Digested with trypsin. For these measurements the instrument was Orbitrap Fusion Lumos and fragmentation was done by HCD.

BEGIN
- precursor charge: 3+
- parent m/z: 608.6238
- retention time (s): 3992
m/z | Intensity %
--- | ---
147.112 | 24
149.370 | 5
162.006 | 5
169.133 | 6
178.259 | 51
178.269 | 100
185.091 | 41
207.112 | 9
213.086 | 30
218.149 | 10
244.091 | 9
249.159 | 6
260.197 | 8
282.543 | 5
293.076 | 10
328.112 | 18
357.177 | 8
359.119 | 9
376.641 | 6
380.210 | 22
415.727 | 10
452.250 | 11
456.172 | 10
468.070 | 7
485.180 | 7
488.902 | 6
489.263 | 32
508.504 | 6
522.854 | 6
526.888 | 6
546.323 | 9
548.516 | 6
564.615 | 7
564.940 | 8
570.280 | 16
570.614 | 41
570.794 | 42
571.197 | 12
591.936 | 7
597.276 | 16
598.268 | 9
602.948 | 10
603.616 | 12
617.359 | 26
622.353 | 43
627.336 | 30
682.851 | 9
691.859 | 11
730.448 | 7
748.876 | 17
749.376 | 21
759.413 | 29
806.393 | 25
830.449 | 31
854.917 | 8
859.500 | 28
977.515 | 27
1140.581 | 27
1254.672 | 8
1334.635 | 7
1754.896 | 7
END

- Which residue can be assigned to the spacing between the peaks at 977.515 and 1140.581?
  The difference is 163.066, which corresponds to tyrosine (Y), residue mass 163.063.

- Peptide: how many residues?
  It has 16 residues.

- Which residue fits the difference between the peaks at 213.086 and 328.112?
  The separation is 115.026, consistent with aspartate (D) at residue mass 115.027.

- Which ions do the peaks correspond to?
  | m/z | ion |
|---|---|
| 147.112 | y1+ |
| 185.091 | a2+ |
| 213.086 | b2+ |
| 218.149 | y2+ |
| 244.091 | int(NE) |
| 328.112 | b3+ |
| 357.177 | int(NEL) |
| 359.119 | int(DNE) |
| 380.210 | y7++ |
| 415.727 | y8++ |
| 452.250 | y4+ |
| 456.172 | int(PDNE) |
| 489.263 | y9++ |
| 570.280 | y15+++ |
| 570.794 | y10++ |
| 571.197 | b5+ |
| 602.948 | parent-NH3+++ |
| 622.353 | y6+ |
| 627.336 | y11++ |
| 682.851 | y12-H2O++ |
| 691.859 | y12++ |
| 748.876 | y13++ |
| 749.376 | y13++ iso1 |
| 759.413 | y7+ |
| 806.393 | y14++ |
| 830.449 | y8+ |
| 854.917 | y15++ |
| 977.515 | y9+ |
| 1140.581 | y10+ |

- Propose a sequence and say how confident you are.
  * DPDNELYFAHGLFSAK | 0.99